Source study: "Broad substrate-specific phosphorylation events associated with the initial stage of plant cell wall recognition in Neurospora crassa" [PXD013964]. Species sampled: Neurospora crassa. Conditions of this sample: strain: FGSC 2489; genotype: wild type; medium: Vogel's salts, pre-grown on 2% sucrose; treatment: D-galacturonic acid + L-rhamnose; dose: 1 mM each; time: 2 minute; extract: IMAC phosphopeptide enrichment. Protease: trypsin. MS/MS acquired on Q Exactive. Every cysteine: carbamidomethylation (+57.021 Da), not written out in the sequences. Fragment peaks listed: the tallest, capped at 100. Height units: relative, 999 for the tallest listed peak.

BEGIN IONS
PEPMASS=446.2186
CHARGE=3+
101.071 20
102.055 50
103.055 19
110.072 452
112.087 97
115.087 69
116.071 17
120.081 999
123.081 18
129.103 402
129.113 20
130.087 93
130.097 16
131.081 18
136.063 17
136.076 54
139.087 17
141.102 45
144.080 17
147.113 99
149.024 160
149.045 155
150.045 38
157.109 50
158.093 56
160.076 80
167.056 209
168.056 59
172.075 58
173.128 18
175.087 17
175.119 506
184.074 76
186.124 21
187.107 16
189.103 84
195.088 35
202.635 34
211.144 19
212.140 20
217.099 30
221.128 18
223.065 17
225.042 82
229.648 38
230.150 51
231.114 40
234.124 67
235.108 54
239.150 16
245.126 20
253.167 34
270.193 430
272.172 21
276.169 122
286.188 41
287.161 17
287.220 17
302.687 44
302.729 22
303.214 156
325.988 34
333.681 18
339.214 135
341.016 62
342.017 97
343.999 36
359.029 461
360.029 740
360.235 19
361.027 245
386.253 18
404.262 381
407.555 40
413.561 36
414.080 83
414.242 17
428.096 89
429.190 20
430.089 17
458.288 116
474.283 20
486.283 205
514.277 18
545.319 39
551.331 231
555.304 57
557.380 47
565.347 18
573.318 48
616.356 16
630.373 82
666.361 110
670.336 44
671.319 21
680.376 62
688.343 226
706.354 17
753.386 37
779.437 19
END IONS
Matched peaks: {"175.119": "y1 +R", "303.214": "y2 +K", "404.262": "y3 +T", "202.635": "y3 2+", "551.331": "y4 +F", "276.169": "y4 2+", "666.361": "y5 +D", "333.681": "y5 2+", "753.386": "y6 +S", "270.193": "b2 +RL", "157.109": "y1-H2O", "158.093": "y1-NH3", "286.188": "y2-NH3", "386.253": "y3-H2O", "253.167": "b2-NH3", "339.214": "b3-H3PO4", "486.283": "b4-H3PO4", "573.318": "b5-H3PO4", "287.161": "b5-H3PO4 2+", "688.343": "b6-H3PO4", "129.113": "a1", "413.561": "prec-H3PO4 3+", "212.140": "internal-TK-H2O", "217.099": "internal-FS-H2O", "230.150": "internal-TK", "235.108": "internal-FS", "112.087": "Imm-R-NH3", "120.081": "Imm-F"}
Call: RLS[+79.9663]FSDFTKR
ID confidence: 98%
Other candidates: none in contention
Calculated mass: 1335.6337 Da
Precursor error: +0.2 ppm
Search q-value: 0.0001
Species: Neurospora crassa
Neutral mass: 1335.634 Da